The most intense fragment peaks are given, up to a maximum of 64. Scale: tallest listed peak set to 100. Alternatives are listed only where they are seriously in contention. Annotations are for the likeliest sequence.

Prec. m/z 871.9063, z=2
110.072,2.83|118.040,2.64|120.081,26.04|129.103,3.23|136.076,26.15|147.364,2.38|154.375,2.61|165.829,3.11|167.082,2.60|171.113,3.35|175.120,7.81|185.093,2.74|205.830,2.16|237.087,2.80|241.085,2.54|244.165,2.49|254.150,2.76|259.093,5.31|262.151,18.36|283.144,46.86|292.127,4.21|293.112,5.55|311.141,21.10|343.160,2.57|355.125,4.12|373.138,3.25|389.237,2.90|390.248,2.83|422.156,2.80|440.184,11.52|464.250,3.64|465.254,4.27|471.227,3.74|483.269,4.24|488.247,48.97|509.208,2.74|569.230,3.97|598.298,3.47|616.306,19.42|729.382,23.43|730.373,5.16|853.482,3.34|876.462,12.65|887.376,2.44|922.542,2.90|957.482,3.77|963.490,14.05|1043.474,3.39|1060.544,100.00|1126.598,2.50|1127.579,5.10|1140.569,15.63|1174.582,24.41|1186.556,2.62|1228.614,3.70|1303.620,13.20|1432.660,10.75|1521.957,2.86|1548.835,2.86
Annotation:
175.12,y(1) +R
262.15,y(2) +S
488.25,y(4) +PE
616.31,y(5) +Q
729.38,y(6) +I
876.46,y(7) +F
963.49,y(8) +S
1060.54,y(9) +P
1174.58,y(10) +N
1303.62,y(11) +E
1432.66,y(12) +E
311.14,b(2) +FY
440.18,b(3) +E
569.23,b(4) +E
471.23,y(4)-NH3
598.30,y(5)-H2O
283.14,a(2)
167.08,internal PS-H2O
185.09,internal PS
259.09,internal EE
293.11,internal YE
355.13,internal EEN-H2O
373.14,internal EEN
422.16,internal YEE
120.08,imm(F)
136.08,imm(Y)
Best match: FYEENPSFIQPESR
Confidence in the match: 0.99
Close rivals: n/a
PTMs: none
Formula: C79H111N19O26
Share of listed intensity explained: 80%
Precursor neutral mass: 1741.798 Da

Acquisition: Species: Bacillus amyloliquefaciens. Experimental condition: strain: Ba168 (CGMCC 6462); material: culture supernatant proteins; medium: inorganic nitrogen medium (glucose, ammonium sulfate); time: 72 h; extract: ammonium sulfate precipitate, tryptic digest. Digestion enzyme: trypsin. Data acquired on Q Exactive.